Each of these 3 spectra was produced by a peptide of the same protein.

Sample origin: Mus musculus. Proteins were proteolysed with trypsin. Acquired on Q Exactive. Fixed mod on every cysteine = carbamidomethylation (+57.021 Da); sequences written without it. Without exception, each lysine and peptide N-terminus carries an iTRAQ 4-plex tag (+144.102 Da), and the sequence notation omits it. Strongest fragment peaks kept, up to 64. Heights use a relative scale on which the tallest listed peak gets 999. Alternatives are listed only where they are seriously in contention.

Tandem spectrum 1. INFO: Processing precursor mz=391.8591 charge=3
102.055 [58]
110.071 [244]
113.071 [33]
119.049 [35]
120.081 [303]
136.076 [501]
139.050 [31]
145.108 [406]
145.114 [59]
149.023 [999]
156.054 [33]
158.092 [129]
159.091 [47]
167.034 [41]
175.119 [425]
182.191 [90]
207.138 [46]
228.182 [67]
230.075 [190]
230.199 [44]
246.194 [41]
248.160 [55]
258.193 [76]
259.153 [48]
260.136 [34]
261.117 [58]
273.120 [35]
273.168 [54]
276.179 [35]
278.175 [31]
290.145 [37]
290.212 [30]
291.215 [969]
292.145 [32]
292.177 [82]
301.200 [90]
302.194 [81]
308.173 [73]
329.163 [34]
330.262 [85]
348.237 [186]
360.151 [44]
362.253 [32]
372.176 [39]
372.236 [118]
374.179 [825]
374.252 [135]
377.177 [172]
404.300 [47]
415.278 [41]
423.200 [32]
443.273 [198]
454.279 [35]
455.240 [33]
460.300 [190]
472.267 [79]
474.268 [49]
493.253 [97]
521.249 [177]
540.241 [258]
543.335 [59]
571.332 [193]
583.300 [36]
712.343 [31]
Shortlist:
1) GGDFLYSDR (99%)
Labelled peaks: 120.08 (imm(F)); 136.08 (imm(Y)); 145.11 (intact tag); 158.09 (y1-17); 175.12 (y1); 259.15 (b2); 273.12 (y2-17); 290.15 (y2); 360.15 (y3-17); 374.18 (b3); 377.18 (y3); 493.25 (a4); 521.25 (b4); 540.24 (y4)

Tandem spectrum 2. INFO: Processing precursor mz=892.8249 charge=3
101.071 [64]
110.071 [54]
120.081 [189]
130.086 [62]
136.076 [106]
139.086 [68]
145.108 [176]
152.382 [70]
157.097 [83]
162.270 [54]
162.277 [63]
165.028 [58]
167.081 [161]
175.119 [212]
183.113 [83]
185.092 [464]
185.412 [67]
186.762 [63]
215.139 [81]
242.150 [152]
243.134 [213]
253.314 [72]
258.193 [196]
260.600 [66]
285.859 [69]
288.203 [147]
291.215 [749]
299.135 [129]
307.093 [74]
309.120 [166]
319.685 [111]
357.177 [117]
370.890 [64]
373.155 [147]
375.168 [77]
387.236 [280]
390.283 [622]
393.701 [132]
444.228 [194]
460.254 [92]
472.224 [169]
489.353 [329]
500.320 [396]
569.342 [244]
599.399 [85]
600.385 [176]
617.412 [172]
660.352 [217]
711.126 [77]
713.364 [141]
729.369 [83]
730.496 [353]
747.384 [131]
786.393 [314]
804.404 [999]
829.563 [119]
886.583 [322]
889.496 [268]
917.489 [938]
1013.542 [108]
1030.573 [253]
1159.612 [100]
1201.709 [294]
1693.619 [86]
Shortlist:
1) IELCSGLLEGGTTPSMGVLQVVK (99%)
Labelled peaks: 101.07 (imm(Q)); 145.11 (intact tag); 157.10 (int. GV); 167.08 (int. PS-18); 185.09 (int. PS); 215.14 (int. EL-28); 242.15 (int. LQ); 243.13 (int. EL); 258.19 (b1); 291.22 (y1); 357.18 (int. LEGG); 373.16 (int. PSMG); 375.17 (int. SMGV); 387.24 (b2); 390.28 (y2); 472.22 (int. PSMGV); 489.35 (y3); 500.32 (b3); 599.40 (y4-18); 600.39 (y4-17); 617.41 (y4); 660.35 (b4); 729.37 (b5-18); 730.50 (y5); 747.38 (b5); 786.39 (b6-18); 804.40 (b6); 829.56 (y6); 886.58 (y7); 889.50 (a7); 917.49 (b7); 1030.57 (b8); 1159.61 (b9); 1201.71 (y10)

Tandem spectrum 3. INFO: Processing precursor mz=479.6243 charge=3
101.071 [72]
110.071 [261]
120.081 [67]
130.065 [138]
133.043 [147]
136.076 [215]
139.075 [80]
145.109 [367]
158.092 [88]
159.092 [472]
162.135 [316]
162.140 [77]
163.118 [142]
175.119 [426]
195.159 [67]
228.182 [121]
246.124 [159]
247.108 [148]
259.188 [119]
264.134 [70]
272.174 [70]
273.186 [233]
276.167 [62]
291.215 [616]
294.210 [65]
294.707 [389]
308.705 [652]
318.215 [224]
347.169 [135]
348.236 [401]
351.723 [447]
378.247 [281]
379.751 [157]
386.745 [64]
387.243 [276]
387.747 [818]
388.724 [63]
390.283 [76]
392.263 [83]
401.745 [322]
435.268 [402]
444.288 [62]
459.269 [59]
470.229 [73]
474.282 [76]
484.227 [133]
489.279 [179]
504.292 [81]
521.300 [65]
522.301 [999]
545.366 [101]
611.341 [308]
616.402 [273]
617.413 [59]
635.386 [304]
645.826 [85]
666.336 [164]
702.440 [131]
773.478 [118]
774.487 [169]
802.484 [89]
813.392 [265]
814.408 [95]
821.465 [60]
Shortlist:
1) KQAWISSGK (99%)
Labelled peaks: 101.07 (imm(Q)); 145.11 (intact tag); 159.09 (imm(W)); 273.19 (b2(2+)); 291.22 (y1); 308.71 (b3(2+)); 348.24 (y2); 401.75 (b4(2+)); 435.27 (y3); 504.29 (y4-18); 522.30 (y4); 545.37 (b2); 616.40 (b3); 635.39 (y5); 774.49 (a4); 802.48 (b4); 821.47 (y6)

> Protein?
Copper homeostasis protein cutC homolog (Cutc, Q9D8X1).

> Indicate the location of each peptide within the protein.
KQAWISSGK (10-18), IELCSGLLEGGTTPSMGVLQVVK (48-70), GGDFLYSDR (85-93).

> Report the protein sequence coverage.
Together they cover 41 out of 272 residues (15%).